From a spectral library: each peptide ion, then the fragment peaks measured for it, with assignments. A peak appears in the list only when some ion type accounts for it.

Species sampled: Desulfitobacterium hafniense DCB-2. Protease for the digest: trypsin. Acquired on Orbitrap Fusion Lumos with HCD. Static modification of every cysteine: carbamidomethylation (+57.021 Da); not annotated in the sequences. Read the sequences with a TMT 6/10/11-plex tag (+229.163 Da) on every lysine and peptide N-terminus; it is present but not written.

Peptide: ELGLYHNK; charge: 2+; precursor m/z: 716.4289
110.07 447 immonium H
136.08 42 immonium Y
230.17 999 whole tag
252.11 89 internal HN
301.13 51 internal YH
331.22 276 a_1
359.22 567 b_1
376.28 297 y_1
444.31 104 a_2
472.30 187 b_2
473.30 47 y_2-17
490.32 578 y_2
529.32 591 b_3
614.41 198 a_4
627.38 415 y_3
642.41 537 b_4
707.42 44 parent-18^2+
777.48 157 a_5
787.46 153 b_5-18
790.45 273 y_4
805.47 477 b_5
903.53 56 y_5
914.54 128 a_6
942.53 181 b_6
960.55 221 y_6
1028.58 40 a_7
1056.58 122 b_7
1073.64 229 y_7
ID confidence: 0.99

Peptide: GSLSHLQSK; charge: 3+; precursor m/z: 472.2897
110.07 619 immonium H
197.11 39 internal SH-28
223.16 35 y_2-18^2+
225.10 27 internal SH
230.17 217 whole tag
232.16 12 y_2^2+
242.15 15 internal LQ
251.15 30 internal HL
287.19 36 y_3-18^2+
287.20 24 b_1
338.19 10 internal LSH
346.23 38 a_2
347.20 96 b_5-18^2+
356.21 167 b_5^2+
374.23 161 b_2
376.28 169 y_1
412.75 22 b_6^2+
421.26 26 y_5^2+
445.30 14 y_2-18
459.32 122 a_3
463.31 419 y_2
469.30 12 b_3-18
476.78 10 b_7^2+
487.32 299 b_3
546.35 153 a_4
556.34 251 b_4-18
573.36 55 y_3-18
574.35 999 b_4
591.38 337 y_3
683.41 80 a_5
687.43 12 y_4-17
693.40 23 b_5-18
704.46 140 y_4
711.41 96 b_5
824.50 10 b_6
ID confidence: 0.99

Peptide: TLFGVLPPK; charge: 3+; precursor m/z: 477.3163
120.08 40 immonium F
183.15 21 internal LP-28
211.15 11 internal LP
230.17 202 whole tag
237.17 136 y_2^2+
285.70 233 y_3^2+
303.23 36 a_1
331.22 141 b_1
359.25 11 y_1-17
376.28 502 y_1
416.31 48 a_2
426.30 16 b_2-18
444.31 209 b_2
473.33 929 y_2
552.38 23 y_3-18
563.38 44 a_3
570.39 384 y_3
591.38 210 b_3
620.40 33 a_4
630.39 16 b_4-18
648.40 999 b_4
683.47 14 y_4
719.47 298 a_5
747.47 425 b_5
832.56 14 a_6
860.55 48 b_6
ID confidence: 0.99

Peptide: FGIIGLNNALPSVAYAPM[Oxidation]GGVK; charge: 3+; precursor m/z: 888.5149
136.08 111 immonium Y
230.17 282 whole tag
266.15 216 internal PSV-18
284.16 221 internal PSV
355.20 255 internal PSVA
376.28 264 y_1
417.24 271 y_6^2+
434.26 197 b_2
547.35 561 b_3
589.39 331 y_4
660.43 469 b_4
672.43 175 y_5-64
717.46 616 b_5
736.43 119 y_5
769.48 999 y_6-64
830.54 506 b_6
833.48 424 y_6
840.52 350 y_7-64
944.58 352 b_7
1003.59 241 y_8-64
1030.64 121 a_8
1058.63 306 b_8
1074.63 209 y_9-64
1129.67 656 b_9
1242.75 420 b_10
ID confidence: 0.99

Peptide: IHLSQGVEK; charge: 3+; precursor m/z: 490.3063
101.07 36 immonium Q
110.07 102 immonium H
186.09 19 internal QG
201.13 31 internal LS
216.10 46 internal SQ
223.16 14 internal HL-28
230.17 261 whole tag
240.66 187 b_2^2+
244.16 20 y_2-18^2+
251.15 27 internal HL
255.11 12 internal SQG-18
273.12 38 internal SQG
297.21 60 b_3^2+
315.26 127 a_1
331.72 135 b_4-18^2+
340.72 135 b_4^2+
343.26 394 b_1
376.28 290 y_1
386.24 33 y_5-18^2+
395.75 55 b_5-18^2+
404.75 37 b_5^2+
424.26 26 b_6-18^2+
424.75 29 b_6-17^2+
433.26 102 b_6^2+
452.32 133 a_2
480.32 999 b_2
487.31 102 y_2-18
505.33 552 y_2
565.41 36 a_3
593.41 128 b_3
604.40 108 y_3
643.41 14 y_4-18
652.44 15 a_4
661.42 326 y_4
680.44 81 b_4
771.47 12 y_5-18
772.45 88 y_5-17
789.48 39 y_5
808.50 13 b_5
865.52 25 b_6
876.51 47 y_6
ID confidence: 0.99